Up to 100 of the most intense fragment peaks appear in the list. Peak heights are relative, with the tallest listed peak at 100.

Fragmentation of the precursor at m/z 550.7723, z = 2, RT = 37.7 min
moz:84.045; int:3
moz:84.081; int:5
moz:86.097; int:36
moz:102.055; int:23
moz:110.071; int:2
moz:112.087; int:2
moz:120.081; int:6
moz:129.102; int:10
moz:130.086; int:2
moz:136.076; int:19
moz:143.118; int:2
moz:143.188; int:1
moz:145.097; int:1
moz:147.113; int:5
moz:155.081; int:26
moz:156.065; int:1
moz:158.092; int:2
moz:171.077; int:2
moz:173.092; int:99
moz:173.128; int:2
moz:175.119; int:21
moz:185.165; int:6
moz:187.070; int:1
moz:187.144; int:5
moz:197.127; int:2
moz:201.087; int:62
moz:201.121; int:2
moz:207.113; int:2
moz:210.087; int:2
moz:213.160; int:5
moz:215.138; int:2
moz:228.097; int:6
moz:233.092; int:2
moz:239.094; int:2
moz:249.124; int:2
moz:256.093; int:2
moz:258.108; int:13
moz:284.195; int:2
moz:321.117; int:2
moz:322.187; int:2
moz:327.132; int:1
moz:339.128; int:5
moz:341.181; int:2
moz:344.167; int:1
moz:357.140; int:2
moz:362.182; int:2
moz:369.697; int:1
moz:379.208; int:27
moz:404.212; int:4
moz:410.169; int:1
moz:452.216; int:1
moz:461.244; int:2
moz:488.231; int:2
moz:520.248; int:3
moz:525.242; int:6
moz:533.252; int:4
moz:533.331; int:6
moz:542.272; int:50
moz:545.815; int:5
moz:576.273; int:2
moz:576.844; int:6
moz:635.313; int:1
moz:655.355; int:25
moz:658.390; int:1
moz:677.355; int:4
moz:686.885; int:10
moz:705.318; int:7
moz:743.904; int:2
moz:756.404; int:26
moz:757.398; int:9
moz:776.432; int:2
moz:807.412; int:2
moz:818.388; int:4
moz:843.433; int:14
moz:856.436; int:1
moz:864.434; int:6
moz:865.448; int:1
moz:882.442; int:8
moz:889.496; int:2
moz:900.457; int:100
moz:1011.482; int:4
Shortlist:
- AEGSTLYGFR (0.99)
Elemental formula: C49H73N13O16; Theoretical neutral mass: 1099.5298 Da; Precursor error: +0.2 ppm; Share of listed intensity explained: 74%; Bond coverage: 8 of 9; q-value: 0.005; Neutral mass: 1099.530 Da; Peptide ends: one end was not made by the enzyme
Annotation:
900.46 y8
173.09 a2
201.09 b2
542.27 y4
86.10 Imm-L/I
379.21 y3
756.40 y6
655.36 y5
102.06 Imm-E
175.12 y1
136.08 Imm-Y
843.43 y7
258.11 b3
882.44 y8-H2O
525.24 y4-NH3
120.08 Imm-F
187.14 internal TL-CO
1011.48 y9-H2O
84.05 Imm-E-H2O
112.09 Imm-R-NH3
215.14 internal TL
322.19 y2
158.09 y1-NH3
362.18 y3-NH3
197.13 internal TL-H2O
327.13 b4-H2O
369.70 y6-H2O 2+
187.07 internal EG

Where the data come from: The protease here was trypsin. Spectra from Q Exactive HF.